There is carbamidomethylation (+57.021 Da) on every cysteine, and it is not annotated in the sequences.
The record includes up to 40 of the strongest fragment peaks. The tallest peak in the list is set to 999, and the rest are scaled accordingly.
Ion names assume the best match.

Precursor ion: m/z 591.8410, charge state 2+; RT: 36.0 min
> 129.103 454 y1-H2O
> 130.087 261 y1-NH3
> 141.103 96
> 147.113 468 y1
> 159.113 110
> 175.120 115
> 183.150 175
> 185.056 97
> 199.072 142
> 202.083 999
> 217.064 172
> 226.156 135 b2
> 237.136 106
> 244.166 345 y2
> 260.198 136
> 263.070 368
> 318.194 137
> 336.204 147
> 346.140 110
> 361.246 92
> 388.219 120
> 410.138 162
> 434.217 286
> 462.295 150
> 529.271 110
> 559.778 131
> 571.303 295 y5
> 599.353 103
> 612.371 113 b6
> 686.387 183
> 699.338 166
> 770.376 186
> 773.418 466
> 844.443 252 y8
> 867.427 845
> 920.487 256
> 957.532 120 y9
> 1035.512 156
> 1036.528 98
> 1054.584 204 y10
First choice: KPISSVPETPK (0.99)
Modified residues: none
Chemical formula: C53H91N13O17
Calculated mass: 1181.6656 Da
Precursor error: +1.6 ppm
Share of listed intensity explained: 29%
Bond coverage: 6 of 10
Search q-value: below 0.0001
Precursor neutral mass: 1181.667 Da
Order not shown by the fragments: S4-V6, P7-T9
Probable co-eluting peptide: M[+15.9949]DFSSHTTLK [z=2] - 260.198: y2 | 263.070: b2 | 361.246: y3 | 410.138: b3 | 462.295: y4 | 599.353: y5 | 686.387: y6 | 773.418: y7 | 920.487: y8 | 1035.512: y9

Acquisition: Derived from Bombyx mori. Experimental condition: material: whole animal; time: pupa, day 3 post-pupation; stage: pupa. The enzyme used for digestion was trypsin. Precursors were fragmented using HCD; instrument: Orbitrap Exploris 480.